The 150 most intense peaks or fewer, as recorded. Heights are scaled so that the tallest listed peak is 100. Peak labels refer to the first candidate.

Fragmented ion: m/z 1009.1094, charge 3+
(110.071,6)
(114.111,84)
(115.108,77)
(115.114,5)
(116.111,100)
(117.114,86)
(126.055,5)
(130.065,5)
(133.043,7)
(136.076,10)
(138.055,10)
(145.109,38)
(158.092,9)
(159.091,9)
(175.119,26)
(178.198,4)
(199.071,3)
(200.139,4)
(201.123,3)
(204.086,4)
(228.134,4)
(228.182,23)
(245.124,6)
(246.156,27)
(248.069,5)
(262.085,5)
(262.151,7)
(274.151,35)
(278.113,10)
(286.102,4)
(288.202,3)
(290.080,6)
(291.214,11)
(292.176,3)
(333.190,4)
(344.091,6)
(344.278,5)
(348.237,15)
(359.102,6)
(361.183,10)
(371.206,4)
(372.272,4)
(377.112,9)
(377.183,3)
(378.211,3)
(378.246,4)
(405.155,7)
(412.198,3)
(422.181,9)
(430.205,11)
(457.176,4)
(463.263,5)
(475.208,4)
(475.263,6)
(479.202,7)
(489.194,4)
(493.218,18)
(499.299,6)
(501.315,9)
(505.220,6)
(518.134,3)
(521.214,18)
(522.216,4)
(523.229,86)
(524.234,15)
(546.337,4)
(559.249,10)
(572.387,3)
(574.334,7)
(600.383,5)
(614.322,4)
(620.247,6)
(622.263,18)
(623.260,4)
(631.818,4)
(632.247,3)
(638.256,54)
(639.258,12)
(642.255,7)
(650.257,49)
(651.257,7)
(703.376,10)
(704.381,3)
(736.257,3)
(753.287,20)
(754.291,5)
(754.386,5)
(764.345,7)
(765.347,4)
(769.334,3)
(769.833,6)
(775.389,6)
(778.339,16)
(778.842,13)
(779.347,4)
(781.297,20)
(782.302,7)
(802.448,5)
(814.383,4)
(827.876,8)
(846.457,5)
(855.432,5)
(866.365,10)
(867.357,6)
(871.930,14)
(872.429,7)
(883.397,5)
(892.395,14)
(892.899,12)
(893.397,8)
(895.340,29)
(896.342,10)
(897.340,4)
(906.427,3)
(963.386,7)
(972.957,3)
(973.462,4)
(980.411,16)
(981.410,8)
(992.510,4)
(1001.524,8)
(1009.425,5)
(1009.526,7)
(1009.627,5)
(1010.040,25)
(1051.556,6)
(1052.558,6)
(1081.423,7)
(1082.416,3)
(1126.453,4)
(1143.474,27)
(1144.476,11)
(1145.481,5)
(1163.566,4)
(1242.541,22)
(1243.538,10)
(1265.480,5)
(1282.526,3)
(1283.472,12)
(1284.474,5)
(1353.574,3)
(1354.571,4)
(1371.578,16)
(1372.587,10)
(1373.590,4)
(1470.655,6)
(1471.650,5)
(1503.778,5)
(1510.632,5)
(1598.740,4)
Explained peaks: 175.119 = y1, 262.151 = y2, 422.181 = y3, 523.229 = y4, 638.256 = y5, 753.287 = y6, 866.365 = y7, 980.411 = y8, 1143.474 = y9, 1242.541 = y10, 1371.578 = y11, 1470.655 = y12, 871.930 = y13^2, 972.957 = y15^2, 274.151 = b1, 361.183 = b2, 521.214 = b3, 650.257 = b4, 781.297 = b5, 895.340 = b6, 1081.423 = b7, 1283.472 = b9, 778.339 = b10^2, 827.876 = b11^2, 892.395 = b12^2, 158.092 = y1-17, 245.124 = y2-17, 405.155 = y3-17, 505.220 = y4-18, 620.247 = y5-18, 736.257 = y6-17, 963.386 = y8-17, 1126.453 = y9-17, 1353.574 = y11-18, 632.247 = b4-18, 769.334 = b10-18^2, 769.833 = b10-17^2, 883.397 = b12-18^2, 246.156 = a1, 333.190 = a2, 493.218 = a3, 622.263 = a4, 200.139 = internal-NI-28, 228.134 = internal-NI, 248.069 = internal-SC[+57.0215], 262.085 = internal-TC[+57.0215], 278.113 = internal-YN, 290.080 = internal-C[+57.0215]E, 344.278 = internal-K[+144.1021]V-28, 359.102 = internal-SC[+57.0215]E-18, 372.272 = internal-K[+144.1021]V, 377.112 = internal-SC[+57.0215]E, 377.183 = internal-VYN, 475.263 = internal-SDK[+144.1021], 501.315 = internal-K[+144.1021]VE, 574.334 = internal-SDK[+144.1021]V, 600.383 = internal-K[+144.1021]VEV, 133.043 = immonium C(cam), 136.076 = immonium Y, 159.091 = immonium W, 145.109 = tag ion, 114.111 = reporter ion, 115.108 = reporter ion, 115.114 = reporter ion, 116.111 = reporter ion, 117.114 = reporter ion, 522.216 = b3+i, 524.234 = y4+i, 639.258 = y5+i, 651.257 = b4+i, 754.291 = y6+i, 778.842 = b10^2+i, 779.347 = b10^2+2i, 782.302 = b5+i, 872.429 = y13^2+i, 892.899 = b12^2+i, 893.397 = b12^2+2i, 896.342 = b6+i, 897.340 = b6+2i, 973.462 = y15^2+i, 981.410 = y8+i, 1144.476 = y9+i, 1145.481 = y9+2i, 1243.538 = y10+i, 1284.474 = b9+i, 1354.571 = y11-18+i, 1372.587 = y11+i, 1373.590 = y11+2i, 1471.650 = y12+i
Shortlist:
- [+144.1021]-ESC[+57.0215]EMNWSDK[+144.1021]VEVYNIDDTC[+57.0215]SR 99%
PTMs: an iTRAQ 4-plex tag on the N-terminus, carbamidomethylation on C3, an iTRAQ 4-plex tag on K10 and carbamidomethylation on C20 | Mass error: -2.6 ppm | Cleavages seen: 20 of 21

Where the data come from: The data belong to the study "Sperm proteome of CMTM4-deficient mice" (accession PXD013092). The origin of the sample is Mus musculus. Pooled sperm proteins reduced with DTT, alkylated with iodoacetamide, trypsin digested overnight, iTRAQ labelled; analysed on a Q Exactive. Experimental condition: material: sperm; itraq mix: Cmtm4 knockout and wild type. The protein sample was treated with trypsin for digestion. Instrument used: Q Exactive.